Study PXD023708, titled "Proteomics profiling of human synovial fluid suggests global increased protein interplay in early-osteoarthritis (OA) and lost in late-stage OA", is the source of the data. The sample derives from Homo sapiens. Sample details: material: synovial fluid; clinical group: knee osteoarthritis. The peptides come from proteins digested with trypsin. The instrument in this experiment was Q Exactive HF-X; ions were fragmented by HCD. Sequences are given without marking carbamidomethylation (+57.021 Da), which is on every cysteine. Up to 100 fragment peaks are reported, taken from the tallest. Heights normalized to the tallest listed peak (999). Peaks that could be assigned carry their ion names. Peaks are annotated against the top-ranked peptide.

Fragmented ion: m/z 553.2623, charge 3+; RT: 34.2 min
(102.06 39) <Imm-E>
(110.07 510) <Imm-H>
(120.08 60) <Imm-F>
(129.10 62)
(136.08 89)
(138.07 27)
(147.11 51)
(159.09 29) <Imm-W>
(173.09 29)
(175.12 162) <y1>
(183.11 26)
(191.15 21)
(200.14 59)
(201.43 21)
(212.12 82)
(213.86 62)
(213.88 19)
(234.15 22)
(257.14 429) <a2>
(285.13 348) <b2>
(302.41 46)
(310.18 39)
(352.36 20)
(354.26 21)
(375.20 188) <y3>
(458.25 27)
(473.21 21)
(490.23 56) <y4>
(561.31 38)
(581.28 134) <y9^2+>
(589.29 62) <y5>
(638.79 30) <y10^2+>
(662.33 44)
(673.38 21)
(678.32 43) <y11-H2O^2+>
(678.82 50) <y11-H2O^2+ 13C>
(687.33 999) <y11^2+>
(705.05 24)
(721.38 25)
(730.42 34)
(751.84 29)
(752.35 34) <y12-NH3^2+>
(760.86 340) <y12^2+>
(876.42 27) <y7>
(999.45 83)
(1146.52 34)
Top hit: HFPDRETWVDAER, probability 99%
PTMs: none
Chemical formula: C73H104N22O23
Mass error: +0.4 ppm
Share of listed intensity explained: 77%
Observed mass: 1656.765 Da